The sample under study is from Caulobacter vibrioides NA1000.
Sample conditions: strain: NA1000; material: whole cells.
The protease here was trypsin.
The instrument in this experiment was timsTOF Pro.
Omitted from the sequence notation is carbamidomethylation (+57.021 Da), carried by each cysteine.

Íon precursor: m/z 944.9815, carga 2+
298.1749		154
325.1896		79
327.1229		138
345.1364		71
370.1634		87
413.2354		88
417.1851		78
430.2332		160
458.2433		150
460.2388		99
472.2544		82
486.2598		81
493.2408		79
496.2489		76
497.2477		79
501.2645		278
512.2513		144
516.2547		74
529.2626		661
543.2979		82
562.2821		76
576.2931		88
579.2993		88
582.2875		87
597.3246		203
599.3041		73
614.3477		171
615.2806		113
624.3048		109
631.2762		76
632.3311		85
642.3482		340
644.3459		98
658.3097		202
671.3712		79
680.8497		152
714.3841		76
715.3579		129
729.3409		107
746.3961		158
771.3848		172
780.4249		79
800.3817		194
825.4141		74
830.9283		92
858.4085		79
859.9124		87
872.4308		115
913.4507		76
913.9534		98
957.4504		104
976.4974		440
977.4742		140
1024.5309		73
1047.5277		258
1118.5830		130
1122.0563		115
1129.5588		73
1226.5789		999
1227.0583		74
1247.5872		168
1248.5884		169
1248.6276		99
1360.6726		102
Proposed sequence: GATDLAIEAATENEEVKK
Estimated confidence: probable, 85%
Formula: C79H133N21O32 | Backbone bonds with an ion: 7 of 17 | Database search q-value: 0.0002 | Source protein: 3-hydroxybutyryl-CoA dehydrogenase (CCNA_00752, A0A0H3C7Q1) | Location: 82-99
Assigned peaks: y6 (746.3961), y8 (976.4974), y9 (1047.5277), y10 (1118.5830), y11 (1247.5872), y11 2+ (624.3048), y12 (1360.6726), y12 2+ (680.8497), b4 (345.1364), b6 (529.2626), b7 (642.3482), b8 (771.3848), b10 (913.4507), y5-H2O (614.3477), y7-NH3 (858.4085), y16-NH3 2+ (872.4308), a6 (501.2645), internal DLAI (413.2354), y11 M+1 (1248.5884)